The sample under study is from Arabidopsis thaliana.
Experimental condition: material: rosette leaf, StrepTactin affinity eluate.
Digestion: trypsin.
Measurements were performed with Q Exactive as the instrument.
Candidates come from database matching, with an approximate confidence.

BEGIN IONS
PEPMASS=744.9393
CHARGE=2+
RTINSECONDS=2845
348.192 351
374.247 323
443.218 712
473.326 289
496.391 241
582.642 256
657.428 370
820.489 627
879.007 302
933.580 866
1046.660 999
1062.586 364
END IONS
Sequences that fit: {"ALEEILYALVVQK": 0.90}
Chemical formula: C70H117N15O20
Calculated mass: 1487.8599 Da
Share of listed intensity explained: 75%
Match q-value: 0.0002
Neutral mass: 1487.864 Da
Stretches of unproven order: A1-E4, A8-V10, V11-K13
Peak identities: {"int LYA": 348.192, "y3": 374.247, "b4": 443.218, "y6": 657.428, "y7": 820.489, "y8": 933.580, "y9": 1046.660}